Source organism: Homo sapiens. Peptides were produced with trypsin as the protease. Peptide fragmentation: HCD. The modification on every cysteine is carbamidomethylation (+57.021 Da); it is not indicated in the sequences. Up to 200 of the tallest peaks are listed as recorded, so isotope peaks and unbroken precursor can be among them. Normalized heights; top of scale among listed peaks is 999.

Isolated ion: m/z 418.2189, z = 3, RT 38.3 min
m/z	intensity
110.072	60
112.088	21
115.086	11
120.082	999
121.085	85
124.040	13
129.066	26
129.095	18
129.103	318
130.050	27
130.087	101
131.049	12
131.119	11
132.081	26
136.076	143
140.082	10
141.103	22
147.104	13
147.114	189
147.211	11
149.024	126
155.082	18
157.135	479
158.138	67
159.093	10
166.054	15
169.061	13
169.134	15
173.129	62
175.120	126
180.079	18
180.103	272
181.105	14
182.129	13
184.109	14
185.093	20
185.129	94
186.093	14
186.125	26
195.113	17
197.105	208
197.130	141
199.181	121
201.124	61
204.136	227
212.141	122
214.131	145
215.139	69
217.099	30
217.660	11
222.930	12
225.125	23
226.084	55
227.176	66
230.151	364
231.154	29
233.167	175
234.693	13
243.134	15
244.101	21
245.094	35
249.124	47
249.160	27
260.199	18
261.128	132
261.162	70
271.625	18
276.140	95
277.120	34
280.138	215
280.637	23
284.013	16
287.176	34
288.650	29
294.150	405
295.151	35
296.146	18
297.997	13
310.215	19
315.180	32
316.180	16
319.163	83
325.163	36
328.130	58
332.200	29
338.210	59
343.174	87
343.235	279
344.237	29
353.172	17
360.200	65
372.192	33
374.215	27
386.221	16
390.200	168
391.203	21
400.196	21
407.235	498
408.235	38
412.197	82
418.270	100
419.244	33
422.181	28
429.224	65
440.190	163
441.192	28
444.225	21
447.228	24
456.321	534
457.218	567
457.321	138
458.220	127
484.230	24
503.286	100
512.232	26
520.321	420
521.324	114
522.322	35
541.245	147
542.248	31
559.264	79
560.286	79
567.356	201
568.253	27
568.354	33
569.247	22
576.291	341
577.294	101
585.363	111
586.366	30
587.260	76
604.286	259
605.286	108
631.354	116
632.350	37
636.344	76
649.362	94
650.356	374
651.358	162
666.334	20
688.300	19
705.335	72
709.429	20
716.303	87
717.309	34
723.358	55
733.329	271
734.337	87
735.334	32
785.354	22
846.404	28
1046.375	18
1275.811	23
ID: GRENFEILM(ox)K
Posterior probability: 99%
Runners-up: none
Chemical formula: C54H89N15O17S
Matched intensity: 60%
Bonds covered: 8 of 9
From protein: Tumor protein p73 (TP73, O15350)
Protein positions: 361-370
Taxon: Homo sapiens
Measured neutral mass: 1251.635 Da
Fragment annotation: 112.088 immonium R-17, 120.082 immonium F, 121.085 immonium F M+1, 129.103 y(1)-18, 130.087 y(1)-17, 147.114 y(1), 197.105 b(2)-17, 199.181 internal IL-28, 214.131 b(2), 215.139 internal EI-28, 225.125 internal EI-18, 227.176 internal IL, 230.151 y(2)-64, 231.154 y(2)-64 M+1, 243.134 internal EI, 261.128 internal LM(ox), 276.140 y(2)-18, 277.120 y(2)-17, 294.150 y(2), 295.151 y(2) M+1, 315.180 a(3), 316.180 a(3) M+1, 325.163 b(3)-18, 343.174 b(3), 343.235 y(3)-64, 344.237 y(3)-64 M+1, 374.215 internal ILM(ox), 400.196 internal REN, 407.235 y(3), 408.235 y(3) M+1, 429.224 a(4), 440.190 b(4)-17, 441.192 b(4)-17 M+1, 447.228 y(7)-17^2+, 456.321 y(4)-64, 457.218 b(4), 457.321 y(4)-64 M+1, 458.220 b(4) M+1, 503.286 internal FEIL, 520.321 y(4), 521.324 y(4) M+1, 576.291 a(5), 577.294 a(5) M+1, 585.363 y(5)-64, 586.366 y(5)-64 M+1, 587.260 b(5)-17, 604.286 b(5), 605.286 b(5) M+1, 631.354 y(5)-18, 649.362 y(5), 705.335 a(6), 716.303 b(6)-17, 717.309 b(6)-17 M+1, 733.329 b(6), 734.337 b(6) M+1, 735.334 b(6) M+2